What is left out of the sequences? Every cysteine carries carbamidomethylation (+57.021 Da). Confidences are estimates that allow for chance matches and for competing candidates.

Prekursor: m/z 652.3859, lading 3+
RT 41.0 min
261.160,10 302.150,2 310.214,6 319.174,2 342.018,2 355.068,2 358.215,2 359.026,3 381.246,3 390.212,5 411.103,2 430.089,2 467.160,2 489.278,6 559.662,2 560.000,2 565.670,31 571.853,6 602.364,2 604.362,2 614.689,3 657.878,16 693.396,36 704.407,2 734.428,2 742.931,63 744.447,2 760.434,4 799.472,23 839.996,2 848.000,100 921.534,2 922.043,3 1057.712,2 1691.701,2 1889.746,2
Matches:
* IFPLVAGDRILGTLVAGSR: 0.99
Calculated mass: 1954.1364 Da
Backbone bonds with an ion: 12 of 18
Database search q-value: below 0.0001
Observed mass: 1954.136 Da
Order not shown by the fragments: G7-D8, R9-L11, G12-T13, G17-R19
Peak assignments: y(3) (319.174); y(4) (390.212); y(5) (489.278); y(6) (602.364); y(8) (760.434); y(11)++ (571.853); y(13)++ (657.878); y(14)++ (693.396); y(15)++ (742.931); y(16)++ (799.472); y(17)++ (848.000); y(17)+++ (565.670); y(18)++ (921.534); y(18)+++ (614.689); b(2) (261.160); b(3) (358.215); y(3)-NH3 (302.150); internal-PLV (310.214); y(18)++ 13C (922.043)

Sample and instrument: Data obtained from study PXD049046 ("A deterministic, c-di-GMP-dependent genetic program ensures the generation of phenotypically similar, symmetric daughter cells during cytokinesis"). organism=Myxococcus xanthus. Sample conditions: material: cells; treatment: biotin 100 µM and cephalexin 35 µg/ml; time: 4 h; medium: 1% CTT liquid medium; extract: streptavidin enrichment of biotinylated proteins, on-bead tryptic digest. Digest: trypsin. Fragment spectra were generated by HCD and measured on Orbitrap Exploris 480.